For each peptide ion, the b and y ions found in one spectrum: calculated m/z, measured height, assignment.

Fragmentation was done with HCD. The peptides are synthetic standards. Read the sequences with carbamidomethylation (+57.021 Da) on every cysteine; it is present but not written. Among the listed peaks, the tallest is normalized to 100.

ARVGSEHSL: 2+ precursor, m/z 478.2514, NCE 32
[110.071, 60] [H immonium], [132.102, 5] [y1], [219.134, 16] [y2], [228.146, 3] [b2], [356.193, 6] [y3]
[369.188, 66] [b7++], [384.235, 2] [b4], [412.704, 52] [b8++], [471.267, 6] [b5], [600.310, 100] [b6]
[629.289, 2] [y6], [728.357, 3] [y7], [737.369, 16] [b7], [824.401, 1] [b8]

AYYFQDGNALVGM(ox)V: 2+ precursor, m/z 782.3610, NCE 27
[118.086, 7] [y1], [235.108, 48] [b2], [265.122, 52] [y2], [322.143, 100] [y3], [398.171, 58] [b3]
[421.212, 45] [y4], [534.296, 15] [y5], [545.239, 9] [b4], [673.298, 12] [b5], [959.389, 7] [b8]
[1030.427, 43] [b9], [1143.510, 22] [b10], [1242.579, 9] [b11]

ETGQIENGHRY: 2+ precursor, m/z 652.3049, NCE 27
[231.098, 11] [b2], [338.182, 15] [y2], [388.178, 4] [y6++], [416.178, 22] [b4], [444.720, 7] [y7++]
[475.241, 11] [y3], [508.749, 7] [y8++], [529.262, 11] [b5], [532.263, 22] [y4], [537.260, 56] [y9++]
[561.768, 19] [b10++], [587.784, 26] [y10++], [646.306, 44] [y5], [775.348, 100] [y6], [888.432, 63] [y7]
[966.428, 4] [b9], [1016.491, 7] [y8], [1073.512, 26] [y9]

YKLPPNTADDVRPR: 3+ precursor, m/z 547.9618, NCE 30
[175.119, 2] [y1], [264.174, 10] [y4++], [272.172, 2] [y2], [292.166, 17] [b2], [405.250, 17] [b3]
[522.265, 2] [y9++], [527.341, 6] [y4], [570.791, 18] [y10++], [619.318, 100] [y11++], [642.368, 3] [y5]
[675.860, 38] [y12++], [739.907, 1] [y13++], [1140.576, 2] [y10]

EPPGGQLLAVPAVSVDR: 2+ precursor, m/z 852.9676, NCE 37
[175.119, 44] [y1], [227.103, 5] [b2], [290.146, 4] [y2], [324.155, 1] [b3], [389.214, 3] [y3]
[476.246, 13] [y4], [566.257, 1] [b6], [575.315, 5] [y5], [646.352, 4] [y6], [679.341, 2] [b7]
[739.920, 2] [y15++], [743.405, 100] [y7], [788.446, 15] [y16++], [792.425, 2] [b8], [842.473, 32] [y8]
[863.462, 1] [b9], [913.510, 62] [y9], [1026.594, 49] [y10], [1139.678, 28] [y11], [1267.737, 5] [y12]
[1324.758, 5] [y13], [1381.780, 8] [y14], [1478.833, 26] [y15]

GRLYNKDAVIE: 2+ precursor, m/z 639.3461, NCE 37
[148.060, 17] [y1], [214.130, 9] [b2], [261.145, 34] [y2], [327.214, 6] [b3], [366.711, 10] [b6++]
[424.225, 64] [b7++], [459.743, 64] [b8++], [490.277, 20] [b4], [509.277, 15] [b9++], [604.320, 43] [b5]
[732.415, 37] [b6], [847.442, 100] [b7], [918.479, 40] [b8], [1017.548, 31] [b9]

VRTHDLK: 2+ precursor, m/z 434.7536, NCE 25
[147.113, 18] [y1], [256.177, 1] [b2], [260.197, 61] [y2], [305.159, 17] [b5++], [361.701, 6] [b6++]
[375.224, 2] [y3], [494.283, 4] [b4], [609.310, 100] [b5], [613.330, 2] [y5], [722.394, 21] [b6]

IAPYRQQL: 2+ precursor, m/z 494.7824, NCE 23
[185.128, 11] [b2], [402.722, 100] [y6++], [429.235, 1] [b7++], [438.240, 8] [y7++], [544.320, 1] [y4]
[707.383, 2] [y5], [804.436, 32] [y6], [875.473, 3] [y7]

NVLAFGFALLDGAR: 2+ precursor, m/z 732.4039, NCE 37
[175.119, 37] [y1], [214.119, 67] [b2], [303.178, 100] [y3], [327.203, 36] [b3], [398.240, 7] [b4]
[418.204, 38] [y4], [531.289, 12] [y5], [644.373, 12] [y6], [715.410, 18] [y7], [862.478, 11] [y8]
[919.500, 41] [y9], [1066.568, 33] [y10], [1137.605, 19] [y11], [1250.689, 18] [y12]

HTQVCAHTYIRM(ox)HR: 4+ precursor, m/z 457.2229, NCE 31
[175.119, 100] [y1], [230.110, 50] [y3++], [233.624, 8] [b4++], [239.114, 47] [b2], [312.178, 14] [y2]
[349.158, 14] [b6++], [367.172, 31] [b3], [377.194, 28] [y8+++], [400.873, 8] [y9+++], [417.687, 19] [b7++]
[446.235, 17] [y6++], [454.217, 14] [y10+++], [459.213, 8] [y3], [466.241, 67] [b4], [487.240, 14] [y11+++]
[496.758, 89] [y7++], [505.571, 6] [b12+++], [529.926, 25] [y12+++], [551.258, 19] [b13+++], [563.608, 8] [y13+++]
[565.288, 81] [y8++], [600.806, 64] [y9++], [606.285, 8] [b10++], [680.822, 89] [y10++], [684.336, 8] [b11++]
[697.309, 28] [b6], [730.356, 69] [y11++]

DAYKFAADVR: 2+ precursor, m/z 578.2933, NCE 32
[175.119, 7] [y1], [187.071, 6] [b2], [274.187, 100] [y2], [350.135, 5] [b3], [389.214, 2] [y3]
[403.730, 10] [y7++], [460.251, 5] [y4], [478.230, 3] [b4], [485.261, 6] [y8++], [520.780, 4] [y9++]
[531.289, 24] [y5], [625.298, 8] [b5], [678.357, 66] [y6], [696.335, 6] [b6], [767.372, 2] [b7]
[806.452, 21] [y7], [882.399, 8] [b8], [969.515, 5] [y8]

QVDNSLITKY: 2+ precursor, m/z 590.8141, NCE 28
[182.081, 32] [y1], [228.134, 27] [b2], [310.176, 80] [y2], [343.161, 4] [b3], [411.224, 100] [y3]
[419.737, 1] [y7++], [457.204, 2] [b4], [477.251, 2] [y8++], [500.277, 11] [b9++], [524.308, 50] [y4]
[544.236, 2] [b5], [637.392, 18] [y5], [657.320, 4] [b6], [724.424, 19] [y6], [770.404, 3] [b7]
[838.467, 10] [y7], [871.452, 2] [b8], [953.494, 49] [y8], [1052.562, 7] [y9]

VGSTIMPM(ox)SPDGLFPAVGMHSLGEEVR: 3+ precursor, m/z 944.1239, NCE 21
[175.119, 1] [y1], [274.187, 2] [y2], [345.177, 1] [b4], [458.261, 11] [b5], [589.301, 22] [b6]
[691.348, 7] [y13++], [764.882, 2] [y14++], [789.410, 1] [y7], [833.390, 2] [b8], [849.935, 2] [y16++]
[920.422, 2] [b9], [926.469, 5] [y8], [955.975, 8] [y18++], [999.491, 5] [y19++], [1057.510, 2] [y9]
[1073.009, 2] [y20++], [1114.531, 3] [y10], [1121.535, 100] [y21++], [1187.055, 28] [y22++], [1213.599, 1] [y11]
[1243.597, 3] [y23++], [1302.607, 2] [b13], [1381.689, 2] [y13], [1449.675, 1] [b14]